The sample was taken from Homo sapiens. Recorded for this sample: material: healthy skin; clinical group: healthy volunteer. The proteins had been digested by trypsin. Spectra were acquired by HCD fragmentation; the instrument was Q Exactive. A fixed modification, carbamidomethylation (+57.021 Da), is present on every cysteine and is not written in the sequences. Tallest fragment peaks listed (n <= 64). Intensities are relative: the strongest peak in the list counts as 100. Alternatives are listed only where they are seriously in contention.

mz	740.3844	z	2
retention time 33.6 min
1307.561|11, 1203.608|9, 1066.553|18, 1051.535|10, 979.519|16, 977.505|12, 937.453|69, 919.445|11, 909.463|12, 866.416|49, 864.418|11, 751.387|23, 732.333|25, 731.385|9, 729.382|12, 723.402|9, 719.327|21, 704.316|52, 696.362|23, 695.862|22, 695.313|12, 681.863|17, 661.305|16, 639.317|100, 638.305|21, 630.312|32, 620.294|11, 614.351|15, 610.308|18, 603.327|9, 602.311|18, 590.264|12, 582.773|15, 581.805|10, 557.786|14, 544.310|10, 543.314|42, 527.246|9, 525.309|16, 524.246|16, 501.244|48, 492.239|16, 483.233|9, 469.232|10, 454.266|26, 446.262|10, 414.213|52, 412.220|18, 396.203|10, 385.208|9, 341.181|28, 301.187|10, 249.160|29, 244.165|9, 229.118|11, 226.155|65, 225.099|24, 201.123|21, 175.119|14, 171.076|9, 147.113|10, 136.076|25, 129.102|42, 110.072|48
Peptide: IYHSHIDAPKDIA
Posterior probability: 99%
PTMs: none | Theoretical neutral mass: 1478.7518 Da | Precursor error: +1.7 ppm | Share of listed intensity explained: 71% | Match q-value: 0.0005 | Cleavage: one end was not made by the enzyme | Residues the ladder does not order: I1-Y2
Marked peaks: 110.072 [imm. H]; 136.076 [imm. Y]; 201.123 [int(ID-CO)]; 225.099 [int(HS)]; 226.155 [int(PK)]; 229.118 [int(ID)]; 249.160 [a2]; 341.181 [int(PKD)]; 396.203 [b3-H2O]; 412.220 [int(DAPK)]; 414.213 [b3]; 446.262 [y4]; 454.266 [int(PKDI)]; 469.232 [b8++]; 483.233 [b4-H2O]; 501.244 [b4]; 525.309 [y5-H2O]; 543.314 [y5]; 581.805 [b10++]; 602.311 [y11++]; 610.308 [a5]; 614.351 [y6]; 620.294 [b5-H2O]; 630.312 [b11-H2O++]; 638.305 [b5]; 639.317 [b11++]; 695.862 [b12++]; 696.362 [b12++ 13C]; 729.382 [y7]; 731.385 [precursor-H2O++]; 751.387 [b6]; 866.416 [b7]; 909.463 [a8]; 919.445 [b8-H2O]; 937.453 [b8]; 979.519 [y9]; 1066.553 [y10]; 1203.608 [y11]